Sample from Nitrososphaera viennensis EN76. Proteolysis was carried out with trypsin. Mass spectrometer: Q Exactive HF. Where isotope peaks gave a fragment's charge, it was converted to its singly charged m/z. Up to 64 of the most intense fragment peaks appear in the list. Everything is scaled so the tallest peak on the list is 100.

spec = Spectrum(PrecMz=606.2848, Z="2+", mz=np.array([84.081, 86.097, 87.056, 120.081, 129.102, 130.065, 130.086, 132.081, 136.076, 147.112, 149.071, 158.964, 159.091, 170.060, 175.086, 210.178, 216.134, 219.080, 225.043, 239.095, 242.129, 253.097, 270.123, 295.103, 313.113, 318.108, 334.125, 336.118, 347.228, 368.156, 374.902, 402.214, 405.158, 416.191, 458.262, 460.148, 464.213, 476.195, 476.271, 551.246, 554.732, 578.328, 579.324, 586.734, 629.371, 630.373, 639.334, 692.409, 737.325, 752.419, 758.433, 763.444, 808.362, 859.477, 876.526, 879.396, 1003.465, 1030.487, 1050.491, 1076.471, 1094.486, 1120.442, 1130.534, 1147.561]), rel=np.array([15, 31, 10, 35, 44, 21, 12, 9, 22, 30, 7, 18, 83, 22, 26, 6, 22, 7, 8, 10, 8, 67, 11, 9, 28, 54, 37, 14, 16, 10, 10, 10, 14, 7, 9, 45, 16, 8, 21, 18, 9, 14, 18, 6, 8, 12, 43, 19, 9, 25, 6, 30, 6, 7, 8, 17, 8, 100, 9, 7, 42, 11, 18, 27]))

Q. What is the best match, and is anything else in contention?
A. (-17.03)-QSNM(+15.99)LYESIK
Certainty: firm
Next best: none found

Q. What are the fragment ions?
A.
mz,ion
84.08,K-NH3 immonium
86.10,L/I immonium
87.06,N immonium
129.10,y1-H2O
130.09,y1-NH3
136.08,Y immonium
147.11,y1
295.10,b3-H2O
313.11,b3
347.23,y3
458.26,y4-H2O
460.15,b4
476.27,y4
639.33,y5
752.42,y6

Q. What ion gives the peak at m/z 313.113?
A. The signal at m/z 313.113 is annotated b3: the first 3 residues (QSN), charge 1+.